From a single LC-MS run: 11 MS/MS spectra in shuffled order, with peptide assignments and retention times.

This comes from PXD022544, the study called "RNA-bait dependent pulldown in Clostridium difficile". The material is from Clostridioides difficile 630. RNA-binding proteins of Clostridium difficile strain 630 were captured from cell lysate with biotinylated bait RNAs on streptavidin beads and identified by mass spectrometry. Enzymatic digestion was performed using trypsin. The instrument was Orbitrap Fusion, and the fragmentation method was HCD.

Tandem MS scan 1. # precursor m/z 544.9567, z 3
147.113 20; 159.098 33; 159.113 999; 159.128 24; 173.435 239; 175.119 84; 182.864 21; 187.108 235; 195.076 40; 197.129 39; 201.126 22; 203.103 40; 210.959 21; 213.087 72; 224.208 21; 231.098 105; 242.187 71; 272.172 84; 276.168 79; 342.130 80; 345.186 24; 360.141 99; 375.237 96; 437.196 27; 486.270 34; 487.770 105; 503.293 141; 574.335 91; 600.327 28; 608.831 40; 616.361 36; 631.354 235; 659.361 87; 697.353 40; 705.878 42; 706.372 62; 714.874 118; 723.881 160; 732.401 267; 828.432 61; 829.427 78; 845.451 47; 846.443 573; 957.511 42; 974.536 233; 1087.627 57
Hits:
- SVETELKNTGAQVTR - 99%
Matched peaks: 159.113 a2 | 175.119 y1 | 187.108 b2 | 201.126 internal-VT | 203.103 internal-ET-CO | 213.087 internal-ET-H2O | 231.098 internal-ET | 242.187 internal-LK | 276.168 y2 | 342.130 internal-ETE-H2O | 360.141 internal-ETE | 375.237 y3 | 486.270 y4-NH3 | 487.770 y9(2+) | 503.293 y4 | 574.335 y5 | 600.327 y11-NH3(2+) | 608.831 y11(2+) | 631.354 y6 | 659.361 y12(2+) | 714.874 y13-H2O(2+) | 723.881 y13(2+) | 732.401 y7 | 828.432 y8-H2O | 829.427 y8-NH3 | 846.443 y8 | 957.511 y9-NH3 | 974.536 y9 | 1087.627 y10
tR = 22.8 min

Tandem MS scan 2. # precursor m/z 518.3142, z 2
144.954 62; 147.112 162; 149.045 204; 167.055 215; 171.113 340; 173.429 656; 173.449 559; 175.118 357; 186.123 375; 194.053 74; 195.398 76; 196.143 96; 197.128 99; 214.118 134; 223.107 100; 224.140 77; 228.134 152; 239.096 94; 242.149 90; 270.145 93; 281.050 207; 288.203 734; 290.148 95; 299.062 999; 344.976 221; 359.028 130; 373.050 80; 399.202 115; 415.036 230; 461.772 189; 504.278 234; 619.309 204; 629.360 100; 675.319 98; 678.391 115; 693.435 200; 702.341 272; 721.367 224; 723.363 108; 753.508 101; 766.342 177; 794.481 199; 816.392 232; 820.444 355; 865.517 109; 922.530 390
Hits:
- IGATSAKLFK - 99%
Matched peaks: 147.112 y1 | 171.113 b2 | 224.140 b3-H2O | 242.149 b3 | 461.772 y9(2+) | 629.360 b7 | 693.435 y6 | 794.481 y7 | 865.517 y8 | 922.530 y9
tR = 22.9 min

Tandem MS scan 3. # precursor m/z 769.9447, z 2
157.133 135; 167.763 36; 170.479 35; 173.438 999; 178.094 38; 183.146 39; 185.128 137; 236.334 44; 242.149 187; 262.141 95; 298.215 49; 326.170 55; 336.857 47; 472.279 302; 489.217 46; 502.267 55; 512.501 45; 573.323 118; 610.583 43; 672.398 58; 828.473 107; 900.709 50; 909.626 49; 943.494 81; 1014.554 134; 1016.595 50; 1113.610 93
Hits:
- AIIQVADGVVTPIDK - 99%
Matched peaks: 157.133 a2 | 185.128 b2 | 242.149 internal-IQ | 262.141 y2 | 298.215 b3 | 326.170 internal-PID | 472.279 y4 | 573.323 y5 | 672.398 y6 | 828.473 y8 | 943.494 y9 | 1014.554 y10 | 1113.610 y11
tR = 30.6 min

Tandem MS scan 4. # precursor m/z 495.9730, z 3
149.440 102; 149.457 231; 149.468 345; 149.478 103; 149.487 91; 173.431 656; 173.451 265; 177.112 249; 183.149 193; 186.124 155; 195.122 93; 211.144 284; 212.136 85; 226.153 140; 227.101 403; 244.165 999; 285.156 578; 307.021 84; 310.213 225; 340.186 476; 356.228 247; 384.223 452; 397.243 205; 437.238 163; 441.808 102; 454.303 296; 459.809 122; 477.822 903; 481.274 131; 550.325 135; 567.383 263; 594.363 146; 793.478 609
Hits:
- VANVPLVPEIPIPK - 99%
Matched peaks: 226.153 y2-H2O | 244.165 y2 | 285.156 b3 | 310.213 internal-VPL | 340.186 internal-PEI | 356.228 a4 | 384.223 b4 | 397.243 y7(2+) | 437.238 internal-PEIP | 454.303 y4 | 481.274 b5 | 550.325 internal-PEIPI | 567.383 y5 | 594.363 b6 | 793.478 y7
tR = 34.8 min

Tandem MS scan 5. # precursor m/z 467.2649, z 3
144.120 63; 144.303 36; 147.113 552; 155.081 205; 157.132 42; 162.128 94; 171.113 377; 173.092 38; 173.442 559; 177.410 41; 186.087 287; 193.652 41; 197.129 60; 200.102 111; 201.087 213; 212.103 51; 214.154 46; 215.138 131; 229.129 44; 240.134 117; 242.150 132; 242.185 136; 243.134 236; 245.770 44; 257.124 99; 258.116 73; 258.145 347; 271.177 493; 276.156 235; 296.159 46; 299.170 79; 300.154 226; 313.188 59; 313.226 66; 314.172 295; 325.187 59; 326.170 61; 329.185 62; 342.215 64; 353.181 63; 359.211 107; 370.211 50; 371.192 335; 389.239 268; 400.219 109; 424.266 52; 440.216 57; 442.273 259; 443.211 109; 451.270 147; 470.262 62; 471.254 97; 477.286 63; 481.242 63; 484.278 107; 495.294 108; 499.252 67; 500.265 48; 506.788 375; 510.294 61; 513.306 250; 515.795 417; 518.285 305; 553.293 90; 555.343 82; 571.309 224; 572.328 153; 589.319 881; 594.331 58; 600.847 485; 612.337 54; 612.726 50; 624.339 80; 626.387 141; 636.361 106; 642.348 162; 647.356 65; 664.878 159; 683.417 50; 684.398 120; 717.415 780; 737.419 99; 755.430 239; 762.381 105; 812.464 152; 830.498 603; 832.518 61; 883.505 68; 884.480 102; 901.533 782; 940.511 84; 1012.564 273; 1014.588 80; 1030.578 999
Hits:
- AGAGIEALKAELEK - 99%
Matched peaks: 147.113 y1 | 171.113 internal-GI | 173.092 internal-EA-CO | 186.087 internal-GAG | 200.102 b3 | 201.087 internal-EA | 215.138 internal-IE-CO | 229.129 a4 | 242.150 internal-AGI | 242.185 internal-LK | 243.134 internal-IE | 257.124 b4 | 258.145 y2-H2O | 276.156 y2 | 296.159 internal-IEA-H2O | 299.170 internal-GAGI | 300.154 internal-GIE | 313.226 internal-ALK | 314.172 internal-IEA | 329.185 internal-KAE | 342.215 a5 | 359.211 y6(2+) | 370.211 b5 | 371.192 internal-AGIE | 389.239 y3 | 442.273 y8-H2O(2+) | 443.211 internal-AELE | 451.270 y8(2+) | 471.254 a6 | 481.242 b6-H2O | 499.252 b6 | 500.265 y4-H2O | 506.788 y9-H2O(2+) | 515.795 y9(2+) | 518.285 y4 | 571.309 y5-H2O | 572.328 y10(2+) | 589.319 y5 | 600.847 y11(2+) | 636.361 y12(2+) | 664.878 y13(2+) | 717.415 y6 | 830.498 y7 | 901.533 y8 | 1012.564 y9-H2O | 1030.578 y9
tR = 28.6 min

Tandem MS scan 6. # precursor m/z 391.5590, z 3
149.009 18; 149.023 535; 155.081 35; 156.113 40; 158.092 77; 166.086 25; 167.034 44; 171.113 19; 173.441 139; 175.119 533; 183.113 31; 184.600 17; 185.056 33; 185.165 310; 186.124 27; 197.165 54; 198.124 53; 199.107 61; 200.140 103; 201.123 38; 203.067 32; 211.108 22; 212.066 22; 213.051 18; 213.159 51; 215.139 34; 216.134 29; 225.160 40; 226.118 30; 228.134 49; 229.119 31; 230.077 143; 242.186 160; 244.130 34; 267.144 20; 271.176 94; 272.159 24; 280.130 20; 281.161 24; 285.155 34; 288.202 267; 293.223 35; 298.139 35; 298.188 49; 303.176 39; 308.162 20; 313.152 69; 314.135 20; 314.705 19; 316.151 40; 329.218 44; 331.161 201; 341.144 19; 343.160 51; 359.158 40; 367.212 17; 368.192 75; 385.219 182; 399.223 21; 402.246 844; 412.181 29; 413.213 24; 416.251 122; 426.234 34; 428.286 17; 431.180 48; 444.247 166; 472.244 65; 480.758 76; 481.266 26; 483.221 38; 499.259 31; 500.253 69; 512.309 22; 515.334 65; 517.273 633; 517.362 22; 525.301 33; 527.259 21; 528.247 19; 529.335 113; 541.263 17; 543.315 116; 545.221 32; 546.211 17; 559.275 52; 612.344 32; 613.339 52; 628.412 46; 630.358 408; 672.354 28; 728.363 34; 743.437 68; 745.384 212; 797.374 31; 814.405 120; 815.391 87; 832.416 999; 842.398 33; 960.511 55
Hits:
- VLKSDIDNIR - 99%
Matched peaks: 158.092 y1-NH3 | 175.119 y1 | 185.056 internal-SD-H2O | 185.165 a2 | 198.124 internal-KS-H2O | 200.140 internal-NI-CO | 201.123 internal-DI-CO | 203.067 internal-SD | 213.159 b2 | 216.134 internal-KS | 228.134 internal-NI | 229.119 internal-DI | 230.077 internal-DN | 242.186 internal-LK | 271.176 y2-NH3 | 272.159 b5(2+) | 288.202 y2 | 298.139 internal-SDI-H2O | 313.152 internal-KSD-H2O | 316.151 internal-SDI | 329.218 internal-LKS | 331.161 internal-KSD | 343.160 internal-IDN | 385.219 y3-NH3 | 402.246 y3 | 428.286 b4 | 431.180 internal-SDID | 444.247 internal-LKSD | 472.244 y8-NH3(2+) | 480.758 y8(2+) | 499.259 y4-H2O | 517.273 y4 | 525.301 b5-H2O | 543.315 b5 | 612.344 y5-H2O | 630.358 y5 | 728.363 y6-NH3 | 745.384 y6 | 814.405 y7-H2O | 815.391 y7-NH3 | 832.416 y7 | 960.511 y8
tR = 21.8 min

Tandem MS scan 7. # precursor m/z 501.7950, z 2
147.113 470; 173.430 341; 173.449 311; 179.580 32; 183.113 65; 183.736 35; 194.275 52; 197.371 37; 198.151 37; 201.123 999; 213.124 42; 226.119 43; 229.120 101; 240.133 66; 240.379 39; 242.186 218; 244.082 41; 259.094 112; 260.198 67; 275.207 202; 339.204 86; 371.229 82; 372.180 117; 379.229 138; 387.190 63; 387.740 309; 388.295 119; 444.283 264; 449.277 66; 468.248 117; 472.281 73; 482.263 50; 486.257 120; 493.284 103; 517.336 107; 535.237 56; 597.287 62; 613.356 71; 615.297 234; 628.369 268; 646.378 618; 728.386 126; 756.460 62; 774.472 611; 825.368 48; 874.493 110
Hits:
- DLKEEIKK - 99%
Matched peaks: 147.113 y1 | 201.123 a2 | 229.120 b2 | 242.186 internal-LK | 259.094 internal-EE | 275.207 y2 | 339.204 b3-H2O | 371.229 internal-LKE | 372.180 internal-EEI | 379.229 y6-NH3(2+) | 387.190 internal-KEE | 387.740 y6(2+) | 388.295 y3 | 444.283 y7(2+) | 468.248 b4-H2O | 486.257 b4 | 493.284 parent-NH3(2+) | 517.336 y4 | 597.287 b5-H2O | 615.297 b5 | 628.369 y5-H2O | 646.378 y5 | 728.386 b6 | 756.460 y6-H2O | 774.472 y6
tR = 17.9 min

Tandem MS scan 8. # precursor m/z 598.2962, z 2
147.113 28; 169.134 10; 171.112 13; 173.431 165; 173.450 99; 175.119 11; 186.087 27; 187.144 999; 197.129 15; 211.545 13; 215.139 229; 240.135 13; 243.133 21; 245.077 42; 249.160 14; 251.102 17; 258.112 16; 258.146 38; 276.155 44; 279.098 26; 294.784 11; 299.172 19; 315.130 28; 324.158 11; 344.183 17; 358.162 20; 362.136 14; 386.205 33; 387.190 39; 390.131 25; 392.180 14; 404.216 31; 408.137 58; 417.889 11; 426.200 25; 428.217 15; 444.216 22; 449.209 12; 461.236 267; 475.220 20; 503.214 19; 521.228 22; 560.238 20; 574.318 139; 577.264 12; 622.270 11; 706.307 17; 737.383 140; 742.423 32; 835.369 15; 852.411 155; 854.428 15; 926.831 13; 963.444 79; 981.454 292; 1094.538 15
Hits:
- TLEDYLGQEK - 99%
Matched peaks: 147.113 y1 | 171.112 internal-LG | 186.087 internal-GQ | 187.144 a2 | 197.129 b2-H2O | 215.139 b2 | 243.133 internal-LE | 245.077 internal-ED | 251.102 internal-DY-CO | 258.146 y2-H2O | 276.155 y2 | 279.098 internal-DY | 299.172 internal-LGQ | 315.130 internal-GQE | 344.183 b3 | 358.162 internal-LED | 386.205 y3-H2O | 387.190 y3-NH3 | 390.131 internal-EDY-H2O | 392.180 internal-DYL | 404.216 y3 | 408.137 internal-EDY | 428.217 internal-LGQE | 461.236 y4 | 521.228 internal-LEDY | 574.318 y5 | 622.270 b5 | 737.383 y6 | 852.411 y7 | 963.444 y8-H2O | 981.454 y8 | 1094.538 y9
tR = 26.8 min

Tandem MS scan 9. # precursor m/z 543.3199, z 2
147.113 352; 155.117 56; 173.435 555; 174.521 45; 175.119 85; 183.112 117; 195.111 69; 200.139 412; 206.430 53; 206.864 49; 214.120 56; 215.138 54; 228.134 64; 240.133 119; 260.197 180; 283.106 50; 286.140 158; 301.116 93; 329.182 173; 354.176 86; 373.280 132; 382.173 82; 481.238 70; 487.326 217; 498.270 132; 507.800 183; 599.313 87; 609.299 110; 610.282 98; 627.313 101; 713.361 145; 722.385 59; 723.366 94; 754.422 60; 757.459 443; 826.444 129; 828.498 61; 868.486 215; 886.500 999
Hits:
- AKEGNVNLLK - 99%
Matched peaks: 147.113 y1 | 183.112 b2-NH3 | 200.139 b2 | 214.120 internal-NV | 228.134 internal-NL | 260.197 y2 | 283.106 internal-EGN-H2O | 301.116 internal-EGN | 329.182 b3 | 373.280 y3 | 487.326 y4 | 507.800 y9(2+) | 599.313 b6 | 713.361 b7 | 757.459 y7 | 826.444 b8 | 868.486 y8-H2O | 886.500 y8
tR = 21.0 min

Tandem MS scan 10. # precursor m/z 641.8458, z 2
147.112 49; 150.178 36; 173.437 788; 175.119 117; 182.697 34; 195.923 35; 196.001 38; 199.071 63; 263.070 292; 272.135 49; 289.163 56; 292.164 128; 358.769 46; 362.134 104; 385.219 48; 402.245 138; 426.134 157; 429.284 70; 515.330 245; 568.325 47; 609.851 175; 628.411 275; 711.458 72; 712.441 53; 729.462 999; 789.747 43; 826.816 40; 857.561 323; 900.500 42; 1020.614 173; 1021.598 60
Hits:
- M[+15.9949]DYKTIILNR - 99%
Matched peaks: 175.119 y1 | 199.071 b2-CH4SO | 263.070 b2 | 272.135 y2-NH3 | 289.163 y2 | 292.164 internal-YK | 362.134 b3-CH4SO | 385.219 y3-NH3 | 402.245 y3 | 426.134 b3 | 429.284 y7(2+) | 515.330 y4 | 568.325 y9(2+) | 628.411 y5 | 711.458 y6-H2O | 712.441 y6-NH3 | 729.462 y6 | 857.561 y7 | 1020.614 y8
tR = 25.3 min

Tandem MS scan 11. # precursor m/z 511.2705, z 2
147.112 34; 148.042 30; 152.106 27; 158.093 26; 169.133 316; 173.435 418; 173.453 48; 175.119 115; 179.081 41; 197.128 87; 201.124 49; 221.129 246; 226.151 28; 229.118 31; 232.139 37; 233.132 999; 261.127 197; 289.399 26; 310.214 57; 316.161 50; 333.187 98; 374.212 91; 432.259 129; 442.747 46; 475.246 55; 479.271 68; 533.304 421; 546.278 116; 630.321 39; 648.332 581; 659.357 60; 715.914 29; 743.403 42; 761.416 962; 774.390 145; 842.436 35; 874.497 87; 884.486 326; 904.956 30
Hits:
- M[+15.9949]IIDTVTGR - 99%
Matched peaks: 158.093 y1-NH3 | 175.119 y1 | 197.128 b2-CH4SO | 201.124 internal-TV | 229.118 internal-ID | 232.139 y2 | 233.132 a2 | 261.127 b2 | 310.214 b3-CH4SO | 316.161 y3-NH3 | 333.187 y3 | 374.212 b3 | 432.259 y4 | 479.271 parent-CH4SO(2+) | 533.304 y5 | 630.321 y6-H2O | 648.332 y6 | 743.403 y7-H2O | 761.416 y7 | 874.497 y8
tR = 24.3 min